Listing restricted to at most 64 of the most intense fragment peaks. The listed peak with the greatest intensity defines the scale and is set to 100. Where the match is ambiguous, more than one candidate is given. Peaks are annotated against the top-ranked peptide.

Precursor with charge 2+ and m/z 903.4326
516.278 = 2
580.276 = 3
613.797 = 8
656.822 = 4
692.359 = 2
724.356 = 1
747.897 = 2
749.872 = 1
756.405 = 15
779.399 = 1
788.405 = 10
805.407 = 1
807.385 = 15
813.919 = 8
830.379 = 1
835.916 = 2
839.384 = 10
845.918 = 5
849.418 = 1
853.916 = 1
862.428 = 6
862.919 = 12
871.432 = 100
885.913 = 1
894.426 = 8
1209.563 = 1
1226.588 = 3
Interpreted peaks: 580.276 -> y5, 788.405 -> y14^2+, 845.918 -> y15^2+, 1226.588 -> b11, 613.797 -> b11^2+, 830.379 -> b15^2+, 516.278 -> y5-64, 756.405 -> y14-64^2+, 779.399 -> y14-18^2+, 813.919 -> y15-64^2+, 1209.563 -> b11-17, 871.432 -> parent-64^2+, 894.426 -> parent-18^2+
Ranked matches:
- DDAARANQRLDNM[Oxidation]ATK, 90%
PTMs: oxidation on M13
Elemental formula: C70H120N26O28S
Share of listed intensity explained: 73%
Backbone bonds with an ion: 4 of 15
Precursor neutral mass: 1804.851 Da
Residues whose order the peaks leave open: A3-D11, N12-T15

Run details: Enzyme used for proteolysis: trypsin. Fragmentation: HCD.